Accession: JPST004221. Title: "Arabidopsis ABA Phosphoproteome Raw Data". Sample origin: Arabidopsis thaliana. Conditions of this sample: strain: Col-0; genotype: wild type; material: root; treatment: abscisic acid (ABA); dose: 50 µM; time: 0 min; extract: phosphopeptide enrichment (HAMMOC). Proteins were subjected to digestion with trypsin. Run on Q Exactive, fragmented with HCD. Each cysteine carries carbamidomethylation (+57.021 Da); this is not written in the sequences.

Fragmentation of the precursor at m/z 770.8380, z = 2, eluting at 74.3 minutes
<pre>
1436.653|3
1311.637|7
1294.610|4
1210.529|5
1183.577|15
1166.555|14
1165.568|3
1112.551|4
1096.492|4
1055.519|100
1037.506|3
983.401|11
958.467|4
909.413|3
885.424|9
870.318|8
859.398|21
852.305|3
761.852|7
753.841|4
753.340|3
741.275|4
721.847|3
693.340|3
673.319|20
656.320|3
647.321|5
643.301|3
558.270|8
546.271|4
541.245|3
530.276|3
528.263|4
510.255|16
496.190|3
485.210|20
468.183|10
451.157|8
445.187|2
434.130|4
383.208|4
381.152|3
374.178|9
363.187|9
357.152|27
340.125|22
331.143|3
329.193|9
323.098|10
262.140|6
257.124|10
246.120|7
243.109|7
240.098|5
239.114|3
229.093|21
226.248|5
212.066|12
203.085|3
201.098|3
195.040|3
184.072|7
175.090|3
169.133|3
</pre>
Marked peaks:
175.090	a2
203.085	b2
329.193	y3
331.143	b3
445.187	b4
496.190	y4
530.276	a5
541.245	b5-NH3
558.270	b5
643.301	y6-H3PO4
721.847	prec-H3PO4(2+)
741.275	y6
852.305	y7-H2O
870.318	y7
885.424	y8-H3PO4
983.401	y8
1096.492	y9
1112.551	y10-H3PO4
1210.529	y10
Sequences that fit:
1. AMQNLIENMS(ph)PGR | high, 99%
Monoisotopic mass: 1539.6575 Da | Mass error: +2.6 ppm | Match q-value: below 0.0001
Probably mixed in: NNQQPVWYFTDK, 2+, precursor 770.37. Ions: b2 229.093, y2 262.140, b3 357.152, y3 363.187, b4 485.210, y4 510.255, y5 673.319, y6 859.398, y7 958.467, y8 1055.519, y9 1183.577, y10 1311.637